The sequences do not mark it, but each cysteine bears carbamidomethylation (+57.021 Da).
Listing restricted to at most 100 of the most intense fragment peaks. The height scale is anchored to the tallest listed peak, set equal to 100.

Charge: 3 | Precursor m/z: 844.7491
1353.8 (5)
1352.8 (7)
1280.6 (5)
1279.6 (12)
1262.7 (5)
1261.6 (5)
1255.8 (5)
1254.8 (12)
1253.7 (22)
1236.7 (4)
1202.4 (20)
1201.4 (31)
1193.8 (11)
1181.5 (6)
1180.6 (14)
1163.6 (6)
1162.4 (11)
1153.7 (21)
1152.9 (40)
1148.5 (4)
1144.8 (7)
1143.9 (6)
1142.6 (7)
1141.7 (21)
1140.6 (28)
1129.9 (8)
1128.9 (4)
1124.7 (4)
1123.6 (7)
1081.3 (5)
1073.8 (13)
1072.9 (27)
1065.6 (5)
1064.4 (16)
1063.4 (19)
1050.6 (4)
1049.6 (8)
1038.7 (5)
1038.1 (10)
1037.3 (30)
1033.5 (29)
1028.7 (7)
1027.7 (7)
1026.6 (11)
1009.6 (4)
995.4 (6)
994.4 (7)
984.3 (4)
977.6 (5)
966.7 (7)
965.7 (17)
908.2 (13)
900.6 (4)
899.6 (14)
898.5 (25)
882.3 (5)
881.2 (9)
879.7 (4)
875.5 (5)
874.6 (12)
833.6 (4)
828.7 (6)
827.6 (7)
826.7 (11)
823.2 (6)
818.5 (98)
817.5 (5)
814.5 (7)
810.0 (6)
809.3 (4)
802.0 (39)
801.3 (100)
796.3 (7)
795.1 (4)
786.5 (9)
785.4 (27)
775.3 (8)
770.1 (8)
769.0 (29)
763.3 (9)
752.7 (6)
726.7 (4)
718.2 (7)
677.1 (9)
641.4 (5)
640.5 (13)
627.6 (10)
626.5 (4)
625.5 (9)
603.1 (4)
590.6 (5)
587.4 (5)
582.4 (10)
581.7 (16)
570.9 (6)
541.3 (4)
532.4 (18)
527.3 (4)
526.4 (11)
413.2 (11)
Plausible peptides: {"MPCAE(me)DYLSVVLNQLCVLHEK": "85%"}
Modified residues: methylation on E5
Bond coverage: 18 of 20
Neutral mass: 2531.225 Da
Order not fixed by the main ion series: S9-V10, H19-E20
Marked peaks:
413.2	y3
526.4	y4
527.3	y4 isotope
625.5	y5
626.5	y5 isotope
627.6	y10++
640.5	b11++
677.1	y11++
718.2	b6
769.0	y19+++
785.4	y6
786.5	y6 isotope
801.3	y20+++
826.7	y14++
874.6	b15++
898.5	y7
899.6	y7 isotope
908.2	y15++
965.7	y16++
994.4	b8
1026.6	y8
1027.7	y8 isotope
1037.3	y17++
1072.9	y18++
1123.6	y9-NH3
1124.7	y9-NH3 isotope
1140.6	y9
1141.7	y9 isotope
1152.9	y19++
1180.6	b10
1181.5	b10 isotope
1193.8	b20++
1201.4	y20++
1253.7	y10
1254.8	y10 isotope
1261.6	b11-H2O
1262.7	b11-H2O isotope
1279.6	b11
1280.6	b11 isotope
1352.8	y11
1353.8	y11 isotope

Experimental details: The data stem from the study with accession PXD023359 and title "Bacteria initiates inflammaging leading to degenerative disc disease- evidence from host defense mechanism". The sample was taken from Homo sapiens. Sample details: clinical group: herniated disc. Enzyme: trypsin. The spectra come from LTQ Orbitrap Velos, and fragmentation was by CID. Fragment m/z values are accurate only to about 0.5.